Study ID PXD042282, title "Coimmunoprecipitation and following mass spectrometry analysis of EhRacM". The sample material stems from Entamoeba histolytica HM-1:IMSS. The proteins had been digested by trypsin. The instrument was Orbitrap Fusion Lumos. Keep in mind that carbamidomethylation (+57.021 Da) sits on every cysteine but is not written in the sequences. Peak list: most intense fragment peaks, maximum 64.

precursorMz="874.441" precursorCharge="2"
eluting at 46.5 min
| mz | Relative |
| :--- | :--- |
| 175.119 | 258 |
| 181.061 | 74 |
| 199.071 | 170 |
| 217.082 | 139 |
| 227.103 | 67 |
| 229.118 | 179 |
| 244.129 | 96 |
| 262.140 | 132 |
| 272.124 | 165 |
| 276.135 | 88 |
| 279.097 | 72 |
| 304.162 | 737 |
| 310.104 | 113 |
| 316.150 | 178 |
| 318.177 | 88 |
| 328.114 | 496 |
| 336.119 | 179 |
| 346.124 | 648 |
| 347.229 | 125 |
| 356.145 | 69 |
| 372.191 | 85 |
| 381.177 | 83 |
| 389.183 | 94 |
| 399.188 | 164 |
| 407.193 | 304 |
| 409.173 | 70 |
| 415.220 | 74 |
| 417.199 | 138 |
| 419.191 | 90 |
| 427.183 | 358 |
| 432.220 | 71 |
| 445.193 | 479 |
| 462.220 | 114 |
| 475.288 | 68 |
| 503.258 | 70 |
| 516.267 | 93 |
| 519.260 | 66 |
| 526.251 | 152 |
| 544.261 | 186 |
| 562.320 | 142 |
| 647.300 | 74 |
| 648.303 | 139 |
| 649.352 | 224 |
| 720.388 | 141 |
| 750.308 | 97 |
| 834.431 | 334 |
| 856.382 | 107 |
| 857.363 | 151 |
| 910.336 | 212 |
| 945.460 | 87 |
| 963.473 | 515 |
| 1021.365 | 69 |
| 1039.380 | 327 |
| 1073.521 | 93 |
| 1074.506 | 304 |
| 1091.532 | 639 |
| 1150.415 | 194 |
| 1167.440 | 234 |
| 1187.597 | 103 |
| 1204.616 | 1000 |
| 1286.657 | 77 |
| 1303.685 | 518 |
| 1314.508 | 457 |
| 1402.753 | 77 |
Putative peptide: ESEVVLQENASSQSLK, 0.99
PTMs: none
Chemical formula: C72H122N20O30
Theoretical neutral mass: 1746.8636 Da
Bonds covered: 12 of 15
Protein: Aminopeptidase (EHI_008380, C4M0L4)
Protein's organism: Entamoeba histolytica
Precursor neutral mass: 1746.867 Da
Residues the ladder does not order: E1-S2, S14-K16
Labelled peaks: y11 = 1204.616, b3 = 346.124, y10 = 1091.532, y12 = 1303.685, y9 = 963.473, b3-H2O = 328.114, b4 = 445.193, b4-H2O = 427.183, y8 = 834.431, y10-NH3 = 1074.506, y6 = 649.352, b5 = 544.261, int(EV) = 229.118, int(SEV) = 316.150, b2-H2O = 199.071, b5-H2O = 526.251, y5 = 562.320, y7 = 720.388, b2 = 217.082, a4 = 417.199, y3 = 347.229, y11-NH3 = 1187.597, y10-H2O = 1073.521, a5 = 516.267, y9-H2O = 945.460, y13 = 1402.753, y12-NH3 = 1286.657, int(SEVV) = 415.220, y4 = 475.288